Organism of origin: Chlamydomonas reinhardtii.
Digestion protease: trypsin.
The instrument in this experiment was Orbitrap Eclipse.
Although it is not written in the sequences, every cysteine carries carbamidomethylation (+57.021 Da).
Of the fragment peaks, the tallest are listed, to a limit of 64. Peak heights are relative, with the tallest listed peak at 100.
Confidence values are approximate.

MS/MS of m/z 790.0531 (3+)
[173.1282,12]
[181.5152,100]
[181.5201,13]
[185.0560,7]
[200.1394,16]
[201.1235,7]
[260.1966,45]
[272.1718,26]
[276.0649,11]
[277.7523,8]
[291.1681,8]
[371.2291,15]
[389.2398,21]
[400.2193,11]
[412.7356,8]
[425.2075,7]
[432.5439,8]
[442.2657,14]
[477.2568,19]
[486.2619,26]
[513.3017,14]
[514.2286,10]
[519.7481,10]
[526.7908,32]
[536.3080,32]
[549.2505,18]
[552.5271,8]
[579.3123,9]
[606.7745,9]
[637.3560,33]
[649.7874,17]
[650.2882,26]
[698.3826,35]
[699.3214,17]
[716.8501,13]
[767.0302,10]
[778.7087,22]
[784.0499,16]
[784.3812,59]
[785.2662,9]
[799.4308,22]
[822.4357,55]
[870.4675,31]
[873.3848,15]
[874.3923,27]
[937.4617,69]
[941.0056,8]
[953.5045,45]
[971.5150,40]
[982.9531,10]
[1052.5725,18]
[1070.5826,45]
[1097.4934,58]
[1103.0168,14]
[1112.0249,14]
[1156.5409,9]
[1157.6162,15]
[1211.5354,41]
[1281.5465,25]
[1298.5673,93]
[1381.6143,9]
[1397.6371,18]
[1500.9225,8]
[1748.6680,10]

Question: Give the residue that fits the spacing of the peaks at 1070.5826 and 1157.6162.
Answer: The spacing comes out at 87.0336. That corresponds to serine (S), residue mass 87.0320.

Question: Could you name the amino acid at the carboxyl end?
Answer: Lysine [K].

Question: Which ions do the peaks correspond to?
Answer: 173.1282 [int. TV-CO], 200.1394 [b2], 201.1235 [int. TV], 260.1966 [y2], 276.0649 [int. CD], 371.2291 [y3-H2O], 389.2398 [y3], 400.2193 [b8++], 442.2657 [b4], 477.2568 [b10-H2O++], 486.2619 [b10++], 513.3017 [b5], 526.7908 [b11-H2O++], 536.3080 [y4], 549.2505 [y9++], 579.3123 [b12++], 637.3560 [y5], 649.7874 [y11++], 650.2882 [y11++ M+1], 698.3826 [b7], 699.3214 [y12++], 784.0499 [p-H2O+++], 784.3812 [p-NH3+++], 799.4308 [b8], 822.4357 [y7], 870.4675 [b9], 937.4617 [y8], 953.5045 [b10-H2O], 971.5150 [b10], 1052.5725 [b11-H2O], 1070.5826 [b11], 1097.4934 [y9], 1103.0168 [b21-NH3++], 1157.6162 [b12], 1211.5354 [y10], 1281.5465 [y11-NH3], 1298.5673 [y11], 1397.6371 [y12]

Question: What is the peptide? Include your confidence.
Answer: AKLEAGQTATVSNCDGQTFEIK, probability 99%